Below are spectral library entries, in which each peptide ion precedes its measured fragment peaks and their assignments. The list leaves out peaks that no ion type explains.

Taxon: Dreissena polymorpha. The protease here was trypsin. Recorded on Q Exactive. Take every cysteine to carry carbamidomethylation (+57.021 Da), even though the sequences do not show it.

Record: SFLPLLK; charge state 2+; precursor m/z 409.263
```text
(60.045 50) (a1)
(70.066 69) (Imm-P)
(84.081 30) (Imm-K-NH3)
(86.097 262) (Imm-L/I)
(120.081 200) (Imm-F)
(129.102 62) (y1-H2O)
(130.086 31) (y1-NH3)
(147.112 90) (y1)
(183.149 89) (internal LP-CO)
(207.113 1000) (a2)
(211.144 266) (internal LP)
(235.107 319) (b2)
(235.670 14) (y4++)
(242.186 31) (y2-H2O)
(260.197 168) (y2)
(324.228 180) (internal LPL)
(373.279 49) (y3)
(437.313 34) (internal LPLL)
(470.334 308) (y4)
(583.418 172) (y5)
```
How sure: near certain

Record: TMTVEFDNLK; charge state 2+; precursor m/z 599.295
```text
(84.045 221) (Imm-E-H2O)
(84.081 510) (Imm-K-NH3)
(86.097 888) (Imm-L/I)
(102.055 160) (Imm-E)
(104.053 232) (Imm-M)
(120.081 743) (Imm-F)
(129.102 724) (y1-H2O)
(130.086 173) (y1-NH3)
(147.113 268) (y1)
(205.100 1000) (a2)
(233.095 450) (b2)
(316.133 159) (b3-H2O)
(330.165 145) (internal TVE)
(334.143 129) (b3)
(374.241 181) (y3)
(636.335 289) (y5)
(765.379 479) (y6)
(864.447 250) (y7)
(965.488 455) (y8)
```
How sure: near certain

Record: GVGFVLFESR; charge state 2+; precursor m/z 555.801
```text
(86.097 378) (Imm-L/I)
(120.081 461) (Imm-F)
(129.102 1000) (a2)
(157.097 356) (b2)
(175.119 183) (y1)
(177.102 284) (internal GF-CO)
(185.165 45) (internal VL-CO)
(205.097 187) (internal GF)
(213.160 41) (internal VL)
(214.119 274) (b3)
(245.124 86) (y2-NH3)
(262.150 440) (y2)
(304.166 139) (internal VGF)
(333.193 181) (a4)
(361.187 90) (b4)
(391.192 85) (y3)
(521.232 37) (y4-NH3)
(538.262 387) (y4)
(651.346 751) (y5)
(750.414 620) (y6)
(897.478 97) (y7)
(954.503 544) (y8)
```
How sure: near certain

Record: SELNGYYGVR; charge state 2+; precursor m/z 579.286
```text
(84.045 126) (Imm-E-H2O)
(86.097 1000) (Imm-L/I)
(102.055 103) (Imm-E)
(136.076 312) (Imm-Y)
(158.092 67) (y1-NH3)
(175.119 291) (y1)
(189.087 347) (a2)
(217.080 425) (b2)
(331.208 106) (y3)
(494.270 130) (y4)
(657.333 73) (y5)
(714.357 328) (y6)
(811.374 67) (y7-NH3)
(828.401 391) (y7)
(941.482 203) (y8)
```
How sure: very likely

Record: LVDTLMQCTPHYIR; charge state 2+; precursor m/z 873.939
```text
(136.076 199) (Imm-Y)
(175.119 359) (y1)
(185.165 412) (a2)
(213.159 273) (b2)
(217.083 129) (internal DT)
(288.205 151) (y2)
(312.156 197) (internal DTL-H2O)
(328.188 148) (b3)
(330.167 80) (internal DTL)
(411.226 169) (b4-H2O)
(429.236 266) (b4)
(451.269 152) (y3)
(685.377 553) (y5)
(786.430 208) (y6)
(946.455 502) (y7)
(1057.490 114) (y8-NH3)
(1074.512 699) (y8)
(1188.543 77) (y9-NH3)
(1205.556 1000) (y9)
(1318.639 257) (y10)
(1419.693 74) (y11)
(1534.717 285) (y12)
```
How sure: near certain

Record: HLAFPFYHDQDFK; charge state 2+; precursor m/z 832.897
```text
(120.081 124) (Imm-F)
(129.102 261) (y1-H2O)
(136.076 150) (Imm-Y)
(147.112 105) (y1)
(223.155 906) (a2)
(251.150 1000) (b2)
(294.180 149) (y2)
(304.176 554) (b3-H2O)
(322.187 302) (b3)
(441.261 121) (a4)
(469.256 161) (b4)
(496.174 98) (internal HDQD)
(537.264 86) (y4)
(652.292 114) (y5)
(660.276 151) (internal PFYHD)
(789.351 241) (y6)
(952.413 116) (y7)
(1196.536 534) (y9)
(1343.610 137) (y10)
(1414.640 282) (y11)
```
How sure: near certain